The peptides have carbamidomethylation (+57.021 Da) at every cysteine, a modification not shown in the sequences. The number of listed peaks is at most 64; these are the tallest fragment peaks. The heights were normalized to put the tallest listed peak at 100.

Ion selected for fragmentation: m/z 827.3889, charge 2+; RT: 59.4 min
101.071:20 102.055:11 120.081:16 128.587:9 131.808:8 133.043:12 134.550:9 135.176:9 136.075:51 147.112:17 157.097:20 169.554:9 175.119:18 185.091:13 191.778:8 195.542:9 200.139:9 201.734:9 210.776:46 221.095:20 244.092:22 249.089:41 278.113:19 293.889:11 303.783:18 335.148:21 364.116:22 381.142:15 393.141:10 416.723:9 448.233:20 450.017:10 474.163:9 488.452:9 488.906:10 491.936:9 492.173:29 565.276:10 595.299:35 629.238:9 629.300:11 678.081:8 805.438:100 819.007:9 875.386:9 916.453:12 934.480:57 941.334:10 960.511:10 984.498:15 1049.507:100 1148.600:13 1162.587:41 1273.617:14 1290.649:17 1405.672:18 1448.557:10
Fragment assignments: Imm-Q 101.071, Imm-E 102.055, Imm-F 120.081, Imm-C(cam) 133.043, y1 175.119, b2-CH4SO 185.091, a2 221.095, int. DQ 244.092, b2 249.089, y2 335.148, b3 364.116, y3 448.233, b4-H2O 474.163, b4 492.173, y4 595.299, y6 805.438, y7 934.480, y8 1049.507, y9 1162.587, y10-NH3 1273.617, y10 1290.649, y11 1405.672
Match: M[Oxidation]TDQIN[Deamidated]EPIFLCR (confidence 99%)
Mods: oxidation on M1 and deamidation on N6
Monoisotopic mass: 1652.7538 Da
Protein: Asparagine--tRNA ligase, cytoplasmic (LOC116293898, A0A6P8HQ84)
Residues: 490-502
Measured neutral mass: 1652.763 Da

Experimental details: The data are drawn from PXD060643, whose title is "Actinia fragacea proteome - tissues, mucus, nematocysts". The sample was obtained from Actinia fragacea. Experimental condition: material: nematocysts; extract: SDT buffer protein extract, trypsin digest. Proteolysis: trypsin. Instrument | Q Exactive HF.